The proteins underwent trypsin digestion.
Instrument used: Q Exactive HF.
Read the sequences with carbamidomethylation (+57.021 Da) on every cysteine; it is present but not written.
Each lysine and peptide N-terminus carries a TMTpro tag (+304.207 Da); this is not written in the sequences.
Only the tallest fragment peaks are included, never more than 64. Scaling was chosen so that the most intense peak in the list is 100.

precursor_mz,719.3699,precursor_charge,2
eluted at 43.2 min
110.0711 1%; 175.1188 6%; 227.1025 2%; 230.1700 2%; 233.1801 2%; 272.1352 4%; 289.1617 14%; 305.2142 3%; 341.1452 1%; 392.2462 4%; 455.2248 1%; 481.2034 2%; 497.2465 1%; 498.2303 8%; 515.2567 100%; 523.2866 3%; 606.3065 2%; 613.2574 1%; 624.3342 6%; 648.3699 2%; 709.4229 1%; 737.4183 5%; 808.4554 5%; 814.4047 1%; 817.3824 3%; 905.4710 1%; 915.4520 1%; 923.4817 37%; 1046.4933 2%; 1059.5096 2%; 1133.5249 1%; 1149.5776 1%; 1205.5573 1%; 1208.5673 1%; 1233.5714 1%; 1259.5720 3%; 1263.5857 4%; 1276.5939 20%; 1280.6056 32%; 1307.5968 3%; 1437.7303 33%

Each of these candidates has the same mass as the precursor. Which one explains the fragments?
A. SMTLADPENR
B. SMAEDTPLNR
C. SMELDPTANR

Selected: A, SMTLADPENR. Matched b and y ions stand at 13 for A, 7 for B and 7 for C.

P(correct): 0.99
Peak assignments: y1 = 175.1188, int PE = 227.1025, y2-NH3 = 272.1352, y2 = 289.1617, intact tag = 305.2142, int PEN = 341.1452, b1 = 392.2462, y4-H2O = 497.2465, y4-NH3 = 498.2303, y4 = 515.2567, b2 = 523.2866, y5-NH3 = 613.2574, b3 = 624.3342, a4 = 709.4229, b4 = 737.4183, b5 = 808.4554, y7 = 814.4047, b6-H2O = 905.4710, y8 = 915.4520, b6 = 923.4817, y9 = 1046.4933, b8 = 1149.5776, precursor = 1437.7303